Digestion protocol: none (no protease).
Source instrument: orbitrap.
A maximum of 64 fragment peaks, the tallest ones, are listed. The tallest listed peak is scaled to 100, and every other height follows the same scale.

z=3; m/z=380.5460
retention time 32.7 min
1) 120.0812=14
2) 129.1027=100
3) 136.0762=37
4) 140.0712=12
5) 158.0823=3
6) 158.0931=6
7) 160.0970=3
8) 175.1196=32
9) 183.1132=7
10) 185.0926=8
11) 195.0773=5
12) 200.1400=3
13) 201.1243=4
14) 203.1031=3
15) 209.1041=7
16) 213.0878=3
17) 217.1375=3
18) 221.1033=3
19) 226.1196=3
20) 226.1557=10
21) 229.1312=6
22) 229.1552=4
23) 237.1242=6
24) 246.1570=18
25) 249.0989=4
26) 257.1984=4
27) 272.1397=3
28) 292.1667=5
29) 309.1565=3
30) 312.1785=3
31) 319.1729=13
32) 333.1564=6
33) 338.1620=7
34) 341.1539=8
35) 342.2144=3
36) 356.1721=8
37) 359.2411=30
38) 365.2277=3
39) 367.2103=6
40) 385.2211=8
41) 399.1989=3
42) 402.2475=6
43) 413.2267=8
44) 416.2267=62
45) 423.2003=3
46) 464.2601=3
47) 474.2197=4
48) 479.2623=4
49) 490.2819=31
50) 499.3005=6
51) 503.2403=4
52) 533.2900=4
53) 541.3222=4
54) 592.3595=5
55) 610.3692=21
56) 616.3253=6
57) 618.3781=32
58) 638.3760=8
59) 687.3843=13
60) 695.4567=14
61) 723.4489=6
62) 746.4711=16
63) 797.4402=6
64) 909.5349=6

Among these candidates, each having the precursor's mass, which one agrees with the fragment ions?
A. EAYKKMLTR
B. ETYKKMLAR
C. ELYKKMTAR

Selected: B, ETYKKMLAR. Ion types: b and y; matched: 1 for A, 7 for B and 2 for C.

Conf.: confident, 99%
Matched peaks: imm Y (136.0762), y1-NH3 (158.0931), y1 (175.1196), a2 (203.1031), b2-H2O (213.0878), y2-NH3 (229.1312), y2 (246.1570), y3-NH3 (342.2144), y3 (359.2411), y6-NH3++ (365.2277), y4 (490.2819), y5 (618.3781), y6 (746.4711), y7 (909.5349)